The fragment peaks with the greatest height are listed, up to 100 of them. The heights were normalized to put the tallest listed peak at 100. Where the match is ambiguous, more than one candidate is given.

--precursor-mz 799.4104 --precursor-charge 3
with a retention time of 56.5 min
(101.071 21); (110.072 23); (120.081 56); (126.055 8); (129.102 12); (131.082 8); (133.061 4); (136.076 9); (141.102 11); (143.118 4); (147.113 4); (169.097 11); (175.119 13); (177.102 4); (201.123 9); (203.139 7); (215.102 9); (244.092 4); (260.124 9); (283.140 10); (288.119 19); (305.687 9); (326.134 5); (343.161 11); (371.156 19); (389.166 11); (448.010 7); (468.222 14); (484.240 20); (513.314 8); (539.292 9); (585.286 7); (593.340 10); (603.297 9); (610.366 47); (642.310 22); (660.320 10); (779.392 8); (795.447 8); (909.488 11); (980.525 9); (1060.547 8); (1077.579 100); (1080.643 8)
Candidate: (+57.02)-TETITGFQVDAVPANGQPPIQR
How sure: possible
Competing matches: TE(+57.02)TITGFQVDAVPANGQPPIQR, unlikely
Fragment assignments under the best match: y10 (1077.579); imm F (120.081); y5 (610.366); b6-H2O (642.310); imm Q (101.071); b4-H2O (484.240); b2 (288.119); b3-H2O (371.156); internal PANGQ (468.222); y1 (175.119); internal QVD (343.161); internal PA (169.097); y8 (909.488); b3 (389.166); internal PA-CO (141.102); b6 (660.320); internal PAN (283.140); y5-NH3 (593.340); y5(2+) (305.687); y10(2+) (539.292); internal VD (215.102); a2 (260.124); y9 (980.525); b5 (603.297); y7 (795.447); y10-NH3 (1060.547); y4 (513.314); a1 (131.082); b5-H2O (585.286)

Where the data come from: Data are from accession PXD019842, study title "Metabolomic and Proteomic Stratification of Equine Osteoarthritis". The sample was sourced from Equus caballus. Experimental condition: material: synovial fluid; extract: ProteoMiner depleted. Digest: trypsin. The instrument used was Q Exactive.